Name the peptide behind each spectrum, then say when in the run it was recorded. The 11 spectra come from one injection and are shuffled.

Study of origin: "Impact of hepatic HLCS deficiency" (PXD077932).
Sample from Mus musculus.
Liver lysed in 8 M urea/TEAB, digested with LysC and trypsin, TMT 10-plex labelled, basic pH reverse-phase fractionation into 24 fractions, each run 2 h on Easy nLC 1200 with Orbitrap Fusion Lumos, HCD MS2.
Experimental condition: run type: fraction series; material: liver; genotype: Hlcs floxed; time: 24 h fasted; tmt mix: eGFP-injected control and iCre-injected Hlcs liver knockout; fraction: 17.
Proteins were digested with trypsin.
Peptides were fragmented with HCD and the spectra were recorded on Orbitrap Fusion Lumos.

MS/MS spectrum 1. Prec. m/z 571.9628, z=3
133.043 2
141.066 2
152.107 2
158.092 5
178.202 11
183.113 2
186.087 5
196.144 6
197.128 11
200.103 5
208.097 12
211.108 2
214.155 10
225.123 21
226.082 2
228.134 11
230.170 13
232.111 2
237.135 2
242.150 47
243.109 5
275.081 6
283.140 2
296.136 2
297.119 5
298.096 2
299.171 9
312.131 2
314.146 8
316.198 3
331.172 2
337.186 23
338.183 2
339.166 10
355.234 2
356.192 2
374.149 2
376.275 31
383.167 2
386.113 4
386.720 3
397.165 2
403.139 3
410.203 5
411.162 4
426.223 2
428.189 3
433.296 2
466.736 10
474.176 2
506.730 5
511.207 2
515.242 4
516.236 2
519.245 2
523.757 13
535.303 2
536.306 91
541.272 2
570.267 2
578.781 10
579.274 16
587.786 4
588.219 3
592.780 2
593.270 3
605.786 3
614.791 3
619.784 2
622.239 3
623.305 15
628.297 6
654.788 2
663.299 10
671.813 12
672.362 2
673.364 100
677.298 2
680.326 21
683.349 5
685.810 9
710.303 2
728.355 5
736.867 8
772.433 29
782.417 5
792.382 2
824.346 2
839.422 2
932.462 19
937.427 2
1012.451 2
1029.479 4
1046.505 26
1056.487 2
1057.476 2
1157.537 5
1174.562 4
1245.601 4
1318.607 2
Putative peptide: LQINAQNC[Carbamidomethyl]VHC[Carbamidomethyl]K[TMT6plex]
Chance of being right: 99%
Peak assignments: 673.364 [y3] | 536.306 [y2] | 242.150 [b2] | 376.275 [y1] | 772.433 [y4] | 1046.505 [y6] | 337.186 [y3++] | 225.123 [b2-NH3] | 680.326 [y9++] | 932.462 [y5] | 579.274 [y7-NH3++] | 623.305 [y8++] | 523.757 [y6++] | 230.170 [cleaved tag] | 671.813 [y9-NH3++] | 228.134 [int. IN] | 466.736 [y5++] | 214.155 [a2] | 299.171 [int. INA] | 314.146 [int. NAQ] | 736.867 [y10++] | 275.081 [int. NC[Carbamidomethyl]] | 243.109 [int. QN] | 186.087 [int. NA] | 728.355 [y10-NH3++] | 200.103 [int. AQ] | 782.417 [b7] | 1157.537 [y7-NH3] | 158.092 [int. NA-CO] | 1174.562 [y7] | 1245.601 [y8] | 515.242 [y6-NH3++] | 587.786 [y7++] | 1029.479 [y6-NH3] | 428.189 [int. NAQN] | 614.791 [y8-NH3++] | 386.720 [y4++] | 403.139 [int. QNC[Carbamidomethyl]] | 397.165 [int. C[Carbamidomethyl]VH] | 237.135 [int. VH] | 474.176 [int. AQNC[Carbamidomethyl]] | 355.234 [b3] | 792.382 [y11-NH3++] | 356.192 [int. QIN] | 133.043 [immonium C(cam)] | 298.096 [int. HC[Carbamidomethyl]] | 511.207 [int. NC[Carbamidomethyl]VH] | 374.149 [int. NC[Carbamidomethyl]V]
Eluted at 31.4 min

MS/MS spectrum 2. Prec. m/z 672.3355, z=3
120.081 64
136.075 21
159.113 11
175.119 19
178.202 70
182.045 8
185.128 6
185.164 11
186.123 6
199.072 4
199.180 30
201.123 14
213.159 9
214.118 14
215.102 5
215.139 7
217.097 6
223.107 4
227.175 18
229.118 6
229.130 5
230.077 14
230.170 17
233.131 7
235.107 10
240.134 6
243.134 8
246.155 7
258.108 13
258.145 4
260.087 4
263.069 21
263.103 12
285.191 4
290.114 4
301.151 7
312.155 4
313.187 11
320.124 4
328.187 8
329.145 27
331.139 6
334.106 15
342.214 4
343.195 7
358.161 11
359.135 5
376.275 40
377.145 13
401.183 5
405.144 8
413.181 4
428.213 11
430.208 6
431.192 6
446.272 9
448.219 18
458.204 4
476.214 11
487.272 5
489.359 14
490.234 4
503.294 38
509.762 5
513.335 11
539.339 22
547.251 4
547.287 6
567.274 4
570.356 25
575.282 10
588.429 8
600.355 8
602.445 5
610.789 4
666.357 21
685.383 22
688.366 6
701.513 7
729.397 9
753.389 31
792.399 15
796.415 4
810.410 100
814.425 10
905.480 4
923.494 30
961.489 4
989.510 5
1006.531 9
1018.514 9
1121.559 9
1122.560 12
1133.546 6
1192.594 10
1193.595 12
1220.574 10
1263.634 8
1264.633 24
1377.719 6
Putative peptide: FDGGVVIAADM[Oxidation]LGSYGSLAR
Chance of being right: 99%
Peak assignments: 810.410 [y8] | 120.081 [immonium F] | 503.294 [y5] | 753.389 [y7] | 923.494 [y9] | 329.145 [int. DGGV] | 666.357 [y6] | 136.075 [immonium Y] | 175.119 [y1] | 448.219 [a5] | 334.106 [int. ADM[Oxidation]] | 792.399 [y8-H2O] | 230.077 [int. DGG] | 214.118 [int. GGV] | 377.145 [b4] | 258.108 [int. AAD] | 263.103 [b2] | 1193.595 [y12-CH4SO iso1] | 1122.560 [y11-CH4SO iso1] | 476.214 [b5] | 313.187 [int. GGVV] | 1192.594 [y12-CH4SO] | 575.282 [b6] | 235.107 [a2] | 1006.531 [y10-CH4SO] | 446.272 [y4] | 1121.559 [y11-CH4SO] | 405.144 [int. AADM[Oxidation]] | 1263.634 [y13-CH4SO] | 246.155 [y2] | 547.287 [a6] | 240.134 [int. LGS-H2O] | 688.366 [b7] | 359.135 [b4-H2O] | 229.130 [y2-NH3] | 905.480 [y9-H2O] | 458.204 [b5-H2O] | 342.214 [y3-NH3] | 320.124 [b3] | 258.145 [int. LGS]
Eluted at 65.0 min

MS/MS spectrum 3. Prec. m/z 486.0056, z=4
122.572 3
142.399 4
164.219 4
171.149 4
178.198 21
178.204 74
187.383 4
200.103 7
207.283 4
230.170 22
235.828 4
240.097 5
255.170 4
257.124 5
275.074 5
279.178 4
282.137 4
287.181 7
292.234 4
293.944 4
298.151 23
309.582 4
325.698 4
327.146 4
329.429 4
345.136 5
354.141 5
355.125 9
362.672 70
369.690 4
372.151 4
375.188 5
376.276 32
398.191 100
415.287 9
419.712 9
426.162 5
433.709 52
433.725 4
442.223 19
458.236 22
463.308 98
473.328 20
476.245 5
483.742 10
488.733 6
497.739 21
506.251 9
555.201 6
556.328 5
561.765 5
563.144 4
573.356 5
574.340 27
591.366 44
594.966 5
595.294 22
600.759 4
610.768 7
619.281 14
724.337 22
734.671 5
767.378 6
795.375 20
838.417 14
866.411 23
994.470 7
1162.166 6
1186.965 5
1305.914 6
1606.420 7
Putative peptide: RTAEHEAAQQDLQSK[TMT6plex]
Chance of being right: 99%
Peak assignments: 398.191 [b7++] | 463.308 [y2] | 362.672 [b6++] | 433.709 [b8++] | 591.366 [y3] | 376.276 [y1] | 574.340 [y3-NH3] | 866.411 [b8] | 298.151 [b5++] | 458.236 [b4] | 724.337 [b6] | 230.170 [cleaved tag] | 595.294 [b5] | 497.739 [b9++] | 795.375 [b7] | 619.281 [b11++] | 838.417 [a8] | 994.470 [b9] | 610.768 [b11-NH3++] | 287.181 [y3-H2O++] | 200.103 [int. AQ] | 767.378 [a7] | 488.733 [b9-H2O++] | 573.356 [y3-H2O] | 561.765 [b10++] | 257.124 [int. QQ] | 372.151 [int. QQD]
Eluted at 19.7 min

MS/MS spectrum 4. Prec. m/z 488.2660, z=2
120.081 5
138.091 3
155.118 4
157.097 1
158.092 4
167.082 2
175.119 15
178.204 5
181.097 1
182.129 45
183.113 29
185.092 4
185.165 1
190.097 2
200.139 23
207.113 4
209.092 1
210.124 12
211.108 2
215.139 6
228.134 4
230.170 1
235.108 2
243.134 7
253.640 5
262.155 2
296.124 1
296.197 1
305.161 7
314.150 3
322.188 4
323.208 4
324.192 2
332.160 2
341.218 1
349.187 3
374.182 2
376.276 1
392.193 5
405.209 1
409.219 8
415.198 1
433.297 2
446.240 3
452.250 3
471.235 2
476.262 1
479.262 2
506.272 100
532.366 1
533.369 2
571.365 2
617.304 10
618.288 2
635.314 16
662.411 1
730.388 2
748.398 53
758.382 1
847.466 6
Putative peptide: QVLEPSFR
Chance of being right: 99%
Peak assignments: 506.272 [y4] | 748.398 [y6] | 200.139 [a2] | 635.314 [y5] | 175.119 [y1] | 210.124 [b2-H2O] | 617.304 [y5-H2O] | 409.219 [y3] | 305.161 [y2-NH3] | 243.134 [int. LE] | 847.466 [y7] | 215.139 [int. LE-CO] | 392.193 [y3-NH3] | 253.640 [y4++] | 120.081 [immonium F] | 158.092 [y1-NH3] | 207.113 [int. SF-CO] | 322.188 [y2] | 228.134 [b2] | 323.208 [b3-H2O] | 185.092 [int. PS] | 314.150 [int. PSF-H2O] | 452.250 [b4-H2O] | 479.262 [p-H2O++] | 211.108 [b2-NH3] | 235.108 [int. SF] | 324.192 [b3-NH3] | 730.388 [y6-H2O] | 332.160 [int. PSF] | 618.288 [y5-NH3] | 167.082 [int. PS-H2O] | 157.097 [int. PS-CO] | 341.218 [b3]
Eluted at 38.0 min

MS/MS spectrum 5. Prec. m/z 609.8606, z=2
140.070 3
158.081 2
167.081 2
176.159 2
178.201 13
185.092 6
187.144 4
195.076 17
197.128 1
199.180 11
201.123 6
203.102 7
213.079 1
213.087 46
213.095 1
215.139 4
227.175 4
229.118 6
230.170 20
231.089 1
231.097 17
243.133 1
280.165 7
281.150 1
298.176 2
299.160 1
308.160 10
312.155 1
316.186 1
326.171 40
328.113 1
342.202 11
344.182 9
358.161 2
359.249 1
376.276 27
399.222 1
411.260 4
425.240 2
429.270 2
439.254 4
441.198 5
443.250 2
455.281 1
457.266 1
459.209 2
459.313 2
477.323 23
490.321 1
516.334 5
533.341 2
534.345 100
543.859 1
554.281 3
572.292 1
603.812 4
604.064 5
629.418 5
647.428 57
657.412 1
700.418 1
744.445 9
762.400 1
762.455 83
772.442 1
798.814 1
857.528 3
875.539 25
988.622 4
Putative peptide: ETLIDLGTK[TMT6plex]
Chance of being right: 99%
Peak assignments: 534.345 [y3] | 762.455 [y5] | 647.428 [y4] | 213.087 [b2-H2O] | 326.171 [b3-H2O] | 376.276 [y1] | 875.539 [y6] | 477.323 [y2] | 230.170 [cleaved tag] | 231.097 [b2] | 199.180 [int. LI-CO] | 342.202 [int. LID] | 744.445 [y5-H2O] | 344.182 [b3] | 203.102 [a2] | 201.123 [int. ID-CO] | 229.118 [int. ID] | 516.334 [y3-H2O] | 629.418 [y4-H2O] | 187.144 [int. TL-CO] | 988.622 [y7] | 215.139 [int. TL] | 227.175 [int. LI] | 439.254 [b4-H2O] | 857.528 [y6-H2O] | 554.281 [b5-H2O] | 459.313 [y2-H2O] | 443.250 [int. TLID] | 429.270 [y6-H2O++] | 572.292 [b5] | 457.266 [b4] | 316.186 [a3] | 359.249 [y1-NH3] | 399.222 [int. IDLG] | 197.128 [int. TL-H2O]
Eluted at 57.0 min

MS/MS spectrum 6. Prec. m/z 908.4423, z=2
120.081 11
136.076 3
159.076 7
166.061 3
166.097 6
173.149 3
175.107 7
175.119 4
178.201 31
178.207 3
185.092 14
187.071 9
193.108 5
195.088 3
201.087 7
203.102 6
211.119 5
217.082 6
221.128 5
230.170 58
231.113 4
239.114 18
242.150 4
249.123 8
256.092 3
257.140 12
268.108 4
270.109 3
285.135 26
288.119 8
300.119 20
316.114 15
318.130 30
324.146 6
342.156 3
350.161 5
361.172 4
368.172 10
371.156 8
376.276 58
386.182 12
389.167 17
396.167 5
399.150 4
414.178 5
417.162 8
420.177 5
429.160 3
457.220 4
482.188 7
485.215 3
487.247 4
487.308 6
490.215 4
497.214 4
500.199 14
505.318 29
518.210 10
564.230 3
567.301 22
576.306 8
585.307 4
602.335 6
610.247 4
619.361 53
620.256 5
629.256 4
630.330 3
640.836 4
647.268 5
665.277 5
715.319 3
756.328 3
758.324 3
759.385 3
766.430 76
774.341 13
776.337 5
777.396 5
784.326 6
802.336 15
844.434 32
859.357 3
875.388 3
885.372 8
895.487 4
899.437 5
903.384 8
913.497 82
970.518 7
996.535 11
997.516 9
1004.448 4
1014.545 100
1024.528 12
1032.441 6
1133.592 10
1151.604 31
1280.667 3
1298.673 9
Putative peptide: TTDAEFHTFFNEK[TMT6plex]
Chance of being right: 99%
Peak assignments: 1014.545 [y6] | 913.497 [y5] | 766.430 [y4] | 230.170 [cleaved tag] | 376.276 [y1] | 619.361 [y3] | 1151.604 [y7] | 318.130 [b3] | 505.318 [y2] | 285.135 [int. FH] | 567.301 [y7-H2O++] | 300.119 [b3-H2O] | 239.114 [int. HT] | 389.167 [b4] | 802.336 [b7] | 316.114 [int. DAE] | 185.092 [b2-H2O] | 500.199 [b5-H2O] | 774.341 [a7] | 257.140 [int. FH-CO] | 386.182 [int. FHT] | 996.535 [y6-H2O] | 120.081 [immonium F] | 1133.592 [y7-H2O] | 368.172 [int. FHT-H2O] | 518.210 [b5] | 187.071 [int. DA] | 1298.673 [y8] | 997.516 [y6-NH3] | 903.384 [b8] | 249.123 [int. TF] | 885.372 [b8-H2O] | 288.119 [int. TDA] | 371.156 [b4-H2O] | 576.306 [y7++] | 417.162 [int. TDAE] | 175.107 [a2] | 201.087 [int. AE] | 159.076 [int. DA-CO] | 1032.441 [b9-H2O] | 217.082 [int. TD] | 487.308 [y2-H2O] | 602.335 [y3-NH3] | 203.102 [b2] | 784.326 [b7-H2O] | 647.268 [b6-H2O] | 414.178 [int. EFH] | 899.437 [p-H2O++] | 211.119 [int. HT-CO] | 665.277 [b6] | 221.128 [int. TF-CO] | 396.167 [int. EFH-H2O] | 231.113 [int. TF-H2O] | 895.487 [y5-H2O] | 361.172 [a4] | 490.215 [a5] | 640.836 [y8-H2O++] | 485.215 [int. AEFH] | 270.109 [int. TDA-H2O] | 1280.667 [y8-H2O] | 875.388 [a8]
Eluted at 57.5 min

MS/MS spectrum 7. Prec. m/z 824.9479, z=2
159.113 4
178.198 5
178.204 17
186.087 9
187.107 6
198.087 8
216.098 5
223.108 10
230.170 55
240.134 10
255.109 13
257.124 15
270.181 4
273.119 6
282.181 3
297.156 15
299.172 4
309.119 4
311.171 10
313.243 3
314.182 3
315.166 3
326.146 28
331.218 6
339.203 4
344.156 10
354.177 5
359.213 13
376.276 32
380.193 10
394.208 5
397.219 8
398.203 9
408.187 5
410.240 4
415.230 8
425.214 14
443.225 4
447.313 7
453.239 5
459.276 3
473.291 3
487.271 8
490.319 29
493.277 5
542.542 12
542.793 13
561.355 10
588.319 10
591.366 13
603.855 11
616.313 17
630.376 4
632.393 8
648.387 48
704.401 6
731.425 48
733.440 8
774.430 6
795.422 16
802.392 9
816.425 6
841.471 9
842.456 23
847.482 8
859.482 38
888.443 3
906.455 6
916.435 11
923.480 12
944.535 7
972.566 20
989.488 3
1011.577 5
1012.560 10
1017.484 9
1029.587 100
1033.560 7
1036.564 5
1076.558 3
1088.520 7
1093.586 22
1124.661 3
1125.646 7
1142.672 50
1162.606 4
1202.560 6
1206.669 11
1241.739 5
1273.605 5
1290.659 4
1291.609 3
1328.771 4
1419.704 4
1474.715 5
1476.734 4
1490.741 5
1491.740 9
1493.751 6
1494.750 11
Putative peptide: AGQSVIGLQM[Oxidation]GTNK[TMT6plex]
Chance of being right: 99%
Peak assignments: 1029.587 [y8-CH4SO] | 230.170 [cleaved tag] | 1142.672 [y9-CH4SO] | 648.387 [y4] | 731.425 [y5-CH4SO] | 859.482 [y6-CH4SO] | 376.276 [y1] | 490.319 [y2] | 326.146 [b4-H2O] | 1093.586 [y8] | 972.566 [y7-CH4SO] | 795.422 [y5] | 257.124 [b3] | 297.156 [int. QSV-H2O] | 425.214 [b5-H2O] | 591.366 [y3] | 255.109 [int. GQS-H2O] | 923.480 [y6] | 1206.669 [y9] | 344.156 [b4] | 415.230 [a5] | 906.455 [y6-NH3] | 273.119 [int. GQS] | 1036.564 [y7] | 1241.739 [y10-CH4SO] | 630.376 [y4-H2O] | 299.172 [int. GLQ] | 1328.771 [y11-CH4SO] | 443.225 [b5] | 270.181 [int. VIG] | 1076.558 [y8-NH3] | 315.166 [int. QSV] | 473.291 [y2-NH3]
Eluted at 38.8 min

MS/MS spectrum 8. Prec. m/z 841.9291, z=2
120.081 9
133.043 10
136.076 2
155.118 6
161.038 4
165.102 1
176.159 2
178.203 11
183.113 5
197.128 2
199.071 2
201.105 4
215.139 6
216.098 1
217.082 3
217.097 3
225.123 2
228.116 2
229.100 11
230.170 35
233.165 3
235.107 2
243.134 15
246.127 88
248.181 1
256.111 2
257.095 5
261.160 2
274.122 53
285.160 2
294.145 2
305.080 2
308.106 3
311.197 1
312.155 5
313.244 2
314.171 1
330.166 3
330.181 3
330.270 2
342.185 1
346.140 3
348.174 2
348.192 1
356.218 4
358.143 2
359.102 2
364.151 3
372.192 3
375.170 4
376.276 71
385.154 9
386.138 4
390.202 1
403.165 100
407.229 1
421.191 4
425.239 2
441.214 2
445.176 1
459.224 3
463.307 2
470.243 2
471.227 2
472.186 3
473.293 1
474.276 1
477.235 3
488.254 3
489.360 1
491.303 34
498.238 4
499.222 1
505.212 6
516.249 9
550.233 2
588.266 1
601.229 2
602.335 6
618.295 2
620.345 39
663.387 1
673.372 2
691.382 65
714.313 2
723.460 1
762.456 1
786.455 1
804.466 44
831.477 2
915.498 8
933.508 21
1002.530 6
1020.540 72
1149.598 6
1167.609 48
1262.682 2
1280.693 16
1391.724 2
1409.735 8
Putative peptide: C[Carbamidomethyl]LELFSELAEDK[TMT6plex]
Chance of being right: 99%
Peak assignments: 403.165 [b3] | 246.127 [a2] | 1020.540 [y7] | 376.276 [y1] | 691.382 [y4] | 274.122 [b2] | 1167.609 [y8] | 804.466 [y5] | 620.345 [y3] | 230.170 [cleaved tag] | 491.303 [y2] | 933.508 [y6] | 1280.693 [y9] | 243.134 [int. LE] | 133.043 [a1] | 120.081 [immonium F] | 516.249 [b4] | 385.154 [b3-H2O] | 1409.735 [y10] | 915.498 [y6-H2O] | 215.139 [int. LE-CO] | 602.335 [y3-H2O] | 1002.530 [y7-H2O] | 1149.598 [y8-H2O] | 312.155 [int. SEL-H2O] | 356.218 [int. LEL] | 375.170 [a3] | 498.238 [b4-H2O] | 330.166 [int. SEL] | 217.097 [int. FS-H2O] | 217.082 [int. SE] | 346.140 [int. FSE-H2O] | 364.151 [int. FSE] | 330.181 [int. LFS-H2O] | 488.254 [a4] | 233.165 [int. LF-CO] | 372.192 [int. ELF-H2O] | 477.235 [int. ELFS] | 261.160 [int. LF] | 235.107 [int. FS] | 1391.724 [y10-H2O] | 673.372 [y4-H2O] | 225.123 [int. LE-H2O] | 1262.682 [y9-H2O] | 199.071 [int. SE-H2O] | 256.111 [b2-H2O] | 390.202 [int. ELF] | 786.455 [y5-H2O] | 348.192 [int. LFS] | 473.293 [y2-H2O] | 474.276 [y2-NH3] | 314.171 [int. ELA]
Eluted at 68.5 min

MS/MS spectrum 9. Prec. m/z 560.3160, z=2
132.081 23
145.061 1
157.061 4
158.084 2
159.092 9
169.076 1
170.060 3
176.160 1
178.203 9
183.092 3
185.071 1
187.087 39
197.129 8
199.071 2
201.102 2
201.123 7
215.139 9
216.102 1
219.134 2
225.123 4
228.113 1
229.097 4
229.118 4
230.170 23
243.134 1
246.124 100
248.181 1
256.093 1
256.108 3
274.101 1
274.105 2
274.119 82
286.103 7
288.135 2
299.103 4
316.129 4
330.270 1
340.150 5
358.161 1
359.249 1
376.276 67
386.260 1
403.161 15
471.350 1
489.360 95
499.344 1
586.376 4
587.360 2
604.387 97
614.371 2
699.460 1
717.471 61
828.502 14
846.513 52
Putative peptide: SWEIDLK[TMT6plex]
Chance of being right: 99%
Peak assignments: 246.124 [a2] | 604.387 [y3] | 489.360 [y2] | 274.119 [b2] | 376.276 [y1] | 717.471 [y4] | 846.513 [y5] | 230.170 [cleaved tag] | 403.161 [b3] | 828.502 [y5-H2O] | 215.139 [int. EI-CO] | 159.092 [immonium W] | 201.123 [int. ID-CO] | 340.150 [int. EID-H2O] | 229.118 [int. ID] | 316.129 [int. WE] | 586.376 [y3-H2O] | 225.123 [int. EI-H2O] | 256.108 [b2-H2O] | 288.135 [int. WE-CO] | 587.360 [y3-NH3] | 359.249 [y1-NH3] | 243.134 [int. EI] | 699.460 [y4-H2O] | 358.161 [int. EID] | 471.350 [y2-H2O]
Eluted at 59.6 min

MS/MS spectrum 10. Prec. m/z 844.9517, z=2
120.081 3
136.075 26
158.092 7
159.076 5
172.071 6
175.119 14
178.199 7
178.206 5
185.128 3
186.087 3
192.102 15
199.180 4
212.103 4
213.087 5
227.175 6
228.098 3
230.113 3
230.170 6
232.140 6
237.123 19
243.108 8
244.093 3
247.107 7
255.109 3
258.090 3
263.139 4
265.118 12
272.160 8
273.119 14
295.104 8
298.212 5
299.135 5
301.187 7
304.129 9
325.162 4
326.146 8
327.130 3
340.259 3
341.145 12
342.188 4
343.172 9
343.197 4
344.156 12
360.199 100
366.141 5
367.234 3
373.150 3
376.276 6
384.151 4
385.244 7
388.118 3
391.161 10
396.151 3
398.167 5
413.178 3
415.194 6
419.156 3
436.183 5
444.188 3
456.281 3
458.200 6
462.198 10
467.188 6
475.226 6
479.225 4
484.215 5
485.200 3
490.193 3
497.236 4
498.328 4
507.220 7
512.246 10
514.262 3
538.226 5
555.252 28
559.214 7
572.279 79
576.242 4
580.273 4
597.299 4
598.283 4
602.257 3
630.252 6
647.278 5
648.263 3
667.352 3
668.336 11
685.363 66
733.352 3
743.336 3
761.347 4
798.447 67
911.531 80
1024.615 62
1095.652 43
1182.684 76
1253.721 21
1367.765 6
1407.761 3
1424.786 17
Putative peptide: YTGNASALLILPDQGR
Chance of being right: 99%
Peak assignments: 360.199 [y3] | 911.531 [y8] | 572.279 [y5] | 1182.684 [y11] | 798.447 [y7] | 685.363 [y6] | 1024.615 [y9] | 1095.652 [y10] | 555.252 [y5-NH3] | 136.075 [immonium Y] | 1253.721 [y12] | 237.123 [a2] | 1424.786 [y14] | 273.119 [int. TGN] | 175.119 [y1] | 341.145 [int. PDQ] | 344.156 [int. TGNA] | 265.118 [b2] | 668.336 [y6-NH3] | 343.172 [y3-NH3] | 304.129 [b3-H2O] | 243.108 [int. GNA] | 272.160 [int. SAL] | 247.107 [b2-H2O] | 385.244 [int. SALL] | 158.092 [y1-NH3] | 507.220 [b5] | 227.175 [int. LL] | 458.200 [y4-NH3] | 172.071 [int. GN] | 1367.765 [y13] | 475.226 [y4] | 232.140 [y2] | 298.212 [int. ALL] | 213.087 [int. PD] | 436.183 [b4] | 398.167 [int. PDQG] | 647.278 [b7-H2O] | 159.076 [int. TG] | 199.180 [int. LL-CO] | 342.188 [y3-H2O] | 479.225 [a5] | 343.197 [int. ASAL] | 212.103 [int. ASA-H2O] | 576.242 [b6-H2O] | 761.347 [b8-NH3] | 244.093 [int. DQ] | 186.087 [int. NA] | 490.193 [b5-NH3] | 419.156 [b4-NH3] | 340.259 [int. LLI] | 1407.761 [y14-NH3] | 185.128 [int. AL] | 648.263 [b7-NH3] | 230.113 [int. ASA] | 667.352 [y6-H2O] | 255.109 [int. TGN-H2O]
Eluted at 60.2 min

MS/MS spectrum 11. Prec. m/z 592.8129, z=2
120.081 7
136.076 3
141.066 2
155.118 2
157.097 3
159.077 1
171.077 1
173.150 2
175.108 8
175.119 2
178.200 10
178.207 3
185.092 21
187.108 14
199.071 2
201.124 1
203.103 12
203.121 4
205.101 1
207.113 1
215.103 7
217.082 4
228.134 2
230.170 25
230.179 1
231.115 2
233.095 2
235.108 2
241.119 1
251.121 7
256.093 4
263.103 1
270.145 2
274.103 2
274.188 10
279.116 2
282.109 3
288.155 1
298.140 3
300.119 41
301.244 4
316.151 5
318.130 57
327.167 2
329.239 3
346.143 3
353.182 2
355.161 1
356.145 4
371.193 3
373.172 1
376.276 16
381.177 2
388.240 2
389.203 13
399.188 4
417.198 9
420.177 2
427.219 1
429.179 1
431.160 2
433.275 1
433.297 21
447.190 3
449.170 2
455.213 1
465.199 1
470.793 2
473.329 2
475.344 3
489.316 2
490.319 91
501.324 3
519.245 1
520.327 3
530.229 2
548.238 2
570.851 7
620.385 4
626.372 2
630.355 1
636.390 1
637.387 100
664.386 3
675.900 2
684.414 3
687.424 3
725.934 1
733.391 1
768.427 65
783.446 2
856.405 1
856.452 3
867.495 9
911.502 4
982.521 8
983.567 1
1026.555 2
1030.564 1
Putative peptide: TTDVMFGGK[TMT6plex]
Chance of being right: 99%
Peak assignments: 637.387 [y4] | 490.319 [y3] | 768.427 [y5] | 318.130 [b3] | 300.119 [b3-H2O] | 230.170 [cleaved tag] | 433.297 [y2] | 185.092 [b2-H2O] | 376.276 [y1] | 187.108 [int. DV-CO] | 389.203 [a4] | 203.103 [b2] | 417.198 [b4] | 867.495 [y6] | 175.108 [a2] | 982.521 [y7] | 120.081 [immonium F] | 215.103 [int. DV] | 251.121 [int. MF-CO] | 316.151 [int. TDV] | 217.082 [int. TD] | 203.121 [int. VM-CO] | 399.188 [b4-H2O] | 346.143 [int. DVM] | 298.140 [int. TDV-H2O] | 447.190 [int. TDVM] | 199.071 [int. TD-H2O] | 231.115 [int. VM] | 530.229 [b5-H2O] | 279.116 [int. MF] | 548.238 [b5]
Eluted at 46.0 min